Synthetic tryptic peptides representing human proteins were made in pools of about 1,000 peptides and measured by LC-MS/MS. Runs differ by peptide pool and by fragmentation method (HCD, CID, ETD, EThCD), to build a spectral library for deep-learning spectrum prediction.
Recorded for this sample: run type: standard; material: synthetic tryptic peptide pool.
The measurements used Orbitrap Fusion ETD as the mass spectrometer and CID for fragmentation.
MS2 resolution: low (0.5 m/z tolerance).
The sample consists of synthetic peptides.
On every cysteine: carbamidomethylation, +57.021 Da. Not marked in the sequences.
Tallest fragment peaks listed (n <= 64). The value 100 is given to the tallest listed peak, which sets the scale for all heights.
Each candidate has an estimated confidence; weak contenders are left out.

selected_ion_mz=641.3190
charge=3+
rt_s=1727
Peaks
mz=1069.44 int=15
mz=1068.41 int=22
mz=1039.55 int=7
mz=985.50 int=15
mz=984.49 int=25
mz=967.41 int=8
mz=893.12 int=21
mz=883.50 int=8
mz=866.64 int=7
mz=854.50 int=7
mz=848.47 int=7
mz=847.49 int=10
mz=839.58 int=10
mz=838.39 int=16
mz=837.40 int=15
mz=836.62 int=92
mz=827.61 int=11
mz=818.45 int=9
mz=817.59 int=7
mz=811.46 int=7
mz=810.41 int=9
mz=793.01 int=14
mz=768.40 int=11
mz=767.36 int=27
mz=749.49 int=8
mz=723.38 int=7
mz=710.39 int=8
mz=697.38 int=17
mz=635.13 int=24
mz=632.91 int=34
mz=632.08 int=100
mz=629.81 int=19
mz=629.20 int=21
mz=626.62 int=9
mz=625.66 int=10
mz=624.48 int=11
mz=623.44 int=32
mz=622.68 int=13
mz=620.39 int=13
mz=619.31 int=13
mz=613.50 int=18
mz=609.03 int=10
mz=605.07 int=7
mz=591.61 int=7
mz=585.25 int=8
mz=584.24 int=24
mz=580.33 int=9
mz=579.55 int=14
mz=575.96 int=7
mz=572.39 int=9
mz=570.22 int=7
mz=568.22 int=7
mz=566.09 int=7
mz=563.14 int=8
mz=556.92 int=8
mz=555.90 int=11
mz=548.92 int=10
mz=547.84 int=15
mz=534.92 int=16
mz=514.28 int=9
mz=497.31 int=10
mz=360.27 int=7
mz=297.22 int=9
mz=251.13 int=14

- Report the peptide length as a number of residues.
  The peptide is 17 residues long.

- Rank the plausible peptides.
  1) HLSACQDATQLLSHGQR	99%

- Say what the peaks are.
  836.62	y15²⁺
984.49	b9
584.24	y5
893.12	y16²⁺
613.50	y11²⁺ or b11²⁺
697.38	y6 or b6
985.50	b9+i
793.01	y14²⁺
251.13	b2
555.90	y10²⁺
497.31	y4
810.41	y7 or b15²⁺
883.50	b8
585.25	y5+i
1039.55	y9
360.27	y3